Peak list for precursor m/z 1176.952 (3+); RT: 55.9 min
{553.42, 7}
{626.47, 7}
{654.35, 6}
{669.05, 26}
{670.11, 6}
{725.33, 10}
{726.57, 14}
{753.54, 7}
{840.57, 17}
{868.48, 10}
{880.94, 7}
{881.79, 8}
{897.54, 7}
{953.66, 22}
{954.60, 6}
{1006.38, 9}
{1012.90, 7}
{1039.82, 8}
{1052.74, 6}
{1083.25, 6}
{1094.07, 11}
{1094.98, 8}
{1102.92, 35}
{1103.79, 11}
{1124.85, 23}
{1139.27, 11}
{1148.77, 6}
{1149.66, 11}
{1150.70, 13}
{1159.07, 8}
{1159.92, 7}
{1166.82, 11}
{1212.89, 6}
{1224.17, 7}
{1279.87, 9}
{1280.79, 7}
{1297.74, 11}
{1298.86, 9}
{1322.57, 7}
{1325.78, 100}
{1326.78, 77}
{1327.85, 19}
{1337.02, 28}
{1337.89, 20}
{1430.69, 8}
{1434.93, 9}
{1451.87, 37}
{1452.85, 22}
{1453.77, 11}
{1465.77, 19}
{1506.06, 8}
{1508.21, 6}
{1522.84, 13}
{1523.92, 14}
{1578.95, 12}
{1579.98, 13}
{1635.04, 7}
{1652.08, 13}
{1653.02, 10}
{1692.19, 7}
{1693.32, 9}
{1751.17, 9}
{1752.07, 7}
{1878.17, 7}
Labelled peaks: none
Best match: no confident match
Observed mass: 3527.834 Da

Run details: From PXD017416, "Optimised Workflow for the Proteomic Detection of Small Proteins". Source organism: Bacillus subtilis subsp. subtilis str. 168. Recorded for this sample: strain: 168 trp+; material: cells (intracellular proteins); extract: Lys-C digest; method: LTQ Orbitrap Elite, CID. Acquired with CID fragmentation. Expect fragment mass errors of up to 0.5 m/z.